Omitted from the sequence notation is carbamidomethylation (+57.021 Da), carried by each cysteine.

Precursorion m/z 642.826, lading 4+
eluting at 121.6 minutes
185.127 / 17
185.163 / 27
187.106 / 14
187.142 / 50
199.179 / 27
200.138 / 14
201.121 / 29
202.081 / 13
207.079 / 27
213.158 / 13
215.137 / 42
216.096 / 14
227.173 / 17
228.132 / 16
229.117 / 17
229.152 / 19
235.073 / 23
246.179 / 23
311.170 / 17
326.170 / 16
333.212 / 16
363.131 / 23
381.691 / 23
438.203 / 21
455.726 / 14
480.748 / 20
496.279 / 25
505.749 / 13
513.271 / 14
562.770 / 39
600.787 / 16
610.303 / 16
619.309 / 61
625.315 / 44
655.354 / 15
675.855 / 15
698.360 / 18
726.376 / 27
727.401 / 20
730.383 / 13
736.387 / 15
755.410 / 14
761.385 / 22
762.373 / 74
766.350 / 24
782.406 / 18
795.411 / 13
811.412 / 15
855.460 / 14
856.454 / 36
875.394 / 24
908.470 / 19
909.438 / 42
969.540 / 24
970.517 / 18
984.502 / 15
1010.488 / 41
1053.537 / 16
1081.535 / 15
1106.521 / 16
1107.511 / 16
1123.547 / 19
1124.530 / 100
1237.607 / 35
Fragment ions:
246.179  y2
333.212  y3
496.279  y4
625.315  y5
762.373  y6
381.691  y6^2+
909.438  y7
1010.488  y8
505.749  y8^2+
1124.530  y9
562.770  y9^2+
1237.607  y10
619.309  y10^2+
675.855  y11^2+
726.376  y12^2+
698.360  y17^3+
235.073  b2
363.131  b3
875.394  b7
438.203  b7^2+
229.152  y2-NH3
1106.521  y9-H2O
1107.511  y9-NH3
610.303  y10-H2O^2+
600.787  b10-H2O^2+
207.079  a2
187.106  int. SV
187.142  int. TI-CO
199.179  int. II-CO
200.138  int. NI-CO
215.137  int. TI
216.096  int. SQ
227.173  int. II
228.132  int. NI
513.271  int. LERN
Candidate: M[Oxidation]SQLERNIETIINTFHQ[Deamidated]YSVK 98%
Chemical formula: C112H178N30O37S
Theoretical neutral mass: 2567.2690 Da
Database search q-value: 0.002

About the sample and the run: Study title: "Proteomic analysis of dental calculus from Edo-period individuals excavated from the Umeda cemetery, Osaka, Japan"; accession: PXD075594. Proteins were digested with trypsin. Fragmentation was carried out by HCD, with Q Exactive Plus as the instrument.